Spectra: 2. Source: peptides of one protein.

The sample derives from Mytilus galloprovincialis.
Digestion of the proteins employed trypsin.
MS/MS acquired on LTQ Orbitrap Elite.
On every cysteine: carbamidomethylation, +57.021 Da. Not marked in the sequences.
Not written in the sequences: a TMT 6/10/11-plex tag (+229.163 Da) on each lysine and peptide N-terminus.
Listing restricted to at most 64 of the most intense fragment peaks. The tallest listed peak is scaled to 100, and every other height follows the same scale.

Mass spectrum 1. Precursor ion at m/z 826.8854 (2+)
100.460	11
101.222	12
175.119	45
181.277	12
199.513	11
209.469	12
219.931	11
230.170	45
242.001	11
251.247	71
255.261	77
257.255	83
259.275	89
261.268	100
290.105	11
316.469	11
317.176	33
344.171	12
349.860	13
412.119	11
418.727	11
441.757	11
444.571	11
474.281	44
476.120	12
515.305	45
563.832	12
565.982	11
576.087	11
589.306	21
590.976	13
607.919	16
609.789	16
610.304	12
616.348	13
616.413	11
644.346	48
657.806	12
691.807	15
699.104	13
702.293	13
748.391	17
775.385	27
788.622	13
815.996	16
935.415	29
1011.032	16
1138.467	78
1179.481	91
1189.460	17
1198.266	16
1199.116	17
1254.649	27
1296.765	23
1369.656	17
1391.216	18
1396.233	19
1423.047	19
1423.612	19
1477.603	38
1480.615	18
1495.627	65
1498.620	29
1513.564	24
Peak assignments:
* 175.119 = y1
* 474.281 = y3
* 589.306 = y4
* 1138.467 = y8
* 515.305 = b3
* 644.346 = b4
* 775.385 = b5
* 935.415 = b6
* 1179.481 = b8
* 344.171 = y2-NH3
* 616.348 = a4
* 230.170 = whole tag
Best candidate: GLDEMCEDLWR, probability 99%

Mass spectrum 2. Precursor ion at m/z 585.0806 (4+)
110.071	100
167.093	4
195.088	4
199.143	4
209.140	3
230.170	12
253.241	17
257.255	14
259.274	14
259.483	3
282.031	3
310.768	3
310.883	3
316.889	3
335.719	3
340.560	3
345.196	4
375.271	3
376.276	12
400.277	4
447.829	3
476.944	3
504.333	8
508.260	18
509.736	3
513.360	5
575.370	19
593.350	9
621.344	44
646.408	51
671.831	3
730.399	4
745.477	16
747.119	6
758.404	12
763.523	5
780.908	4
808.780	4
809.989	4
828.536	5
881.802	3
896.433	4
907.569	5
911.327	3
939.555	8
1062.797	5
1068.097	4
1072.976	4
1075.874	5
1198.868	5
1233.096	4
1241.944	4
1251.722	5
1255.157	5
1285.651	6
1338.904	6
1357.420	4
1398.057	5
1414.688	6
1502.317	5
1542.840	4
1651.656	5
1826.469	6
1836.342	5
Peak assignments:
* 376.276 = y1
* 504.333 = y2
* 575.370 = y3
* 646.408 = y4
* 745.477 = y5
* 939.555 = y7
* 345.196 = b1
* 508.260 = b2
* 621.344 = b3
* 758.404 = b4
* 1285.651 = b9
* 593.350 = a3
* 167.093 = int. GH-CO
* 195.088 = int. GH
* 110.071 = immonium H
* 230.170 = whole tag
Best candidate: DYIHVEDLAIGHVAAQK, probability 99%

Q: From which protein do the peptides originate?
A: UDP-glucose 4-epimerase (MGAL_10B002216, A0A8B6EYS4).

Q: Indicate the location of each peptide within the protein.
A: DYIHVEDLAIGHVAAQK (263-279), GLDEMCEDLWR (348-358).

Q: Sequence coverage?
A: 28 of 374 amino acid residues (7%).